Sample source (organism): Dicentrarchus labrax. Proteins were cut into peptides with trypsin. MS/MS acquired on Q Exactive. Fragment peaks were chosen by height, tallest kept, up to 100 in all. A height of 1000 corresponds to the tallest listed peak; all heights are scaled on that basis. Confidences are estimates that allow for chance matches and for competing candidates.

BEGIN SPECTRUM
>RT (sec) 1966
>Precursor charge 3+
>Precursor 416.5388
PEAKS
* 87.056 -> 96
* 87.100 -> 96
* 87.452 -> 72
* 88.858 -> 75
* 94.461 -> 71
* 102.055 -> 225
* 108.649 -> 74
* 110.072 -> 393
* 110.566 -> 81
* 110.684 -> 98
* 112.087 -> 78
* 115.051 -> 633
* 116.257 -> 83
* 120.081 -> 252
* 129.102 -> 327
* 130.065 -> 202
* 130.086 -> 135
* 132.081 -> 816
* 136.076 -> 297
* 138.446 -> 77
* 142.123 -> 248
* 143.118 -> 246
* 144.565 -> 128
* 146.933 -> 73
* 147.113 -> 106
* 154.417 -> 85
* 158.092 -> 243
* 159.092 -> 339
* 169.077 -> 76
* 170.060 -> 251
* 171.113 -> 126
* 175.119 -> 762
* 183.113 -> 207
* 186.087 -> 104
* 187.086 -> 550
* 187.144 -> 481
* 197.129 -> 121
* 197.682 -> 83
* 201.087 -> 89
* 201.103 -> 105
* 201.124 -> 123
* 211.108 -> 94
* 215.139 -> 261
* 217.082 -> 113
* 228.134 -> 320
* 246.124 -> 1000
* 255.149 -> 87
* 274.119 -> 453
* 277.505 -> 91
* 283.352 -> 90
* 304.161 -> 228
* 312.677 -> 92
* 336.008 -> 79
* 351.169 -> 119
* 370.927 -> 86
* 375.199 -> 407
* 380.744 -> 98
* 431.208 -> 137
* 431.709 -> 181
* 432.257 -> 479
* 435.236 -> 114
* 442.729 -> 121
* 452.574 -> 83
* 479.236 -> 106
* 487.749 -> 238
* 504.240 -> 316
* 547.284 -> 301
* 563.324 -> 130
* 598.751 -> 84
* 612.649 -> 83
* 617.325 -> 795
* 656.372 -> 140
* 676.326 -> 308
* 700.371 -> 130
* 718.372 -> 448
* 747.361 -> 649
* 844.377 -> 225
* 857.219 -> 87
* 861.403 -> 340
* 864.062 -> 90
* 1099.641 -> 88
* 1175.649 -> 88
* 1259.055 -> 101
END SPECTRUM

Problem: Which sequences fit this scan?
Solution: SWLNAEDKER
Estimated probability: 99%

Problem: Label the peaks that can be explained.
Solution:
  87.056 imm. N
  102.055 imm. E
  112.087 imm. R-NH3
  158.092 y1-NH3
  159.092 imm. W
  175.119 y1
  246.124 a2
  274.119 b2
  304.161 y2
  431.208 y7++
  432.257 y3
  479.236 y8-NH3++
  487.749 y8++
  547.284 y4
  676.326 y5
  747.361 y6
  844.377 y7-NH3
  861.403 y7

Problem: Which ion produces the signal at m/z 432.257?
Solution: m/z 432.257 is y3: the last 3 residues (KER), charge 1+.

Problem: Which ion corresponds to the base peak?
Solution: That peak, m/z 246.124, is a2: the first 2 residues (SW), charge 1+, minus CO.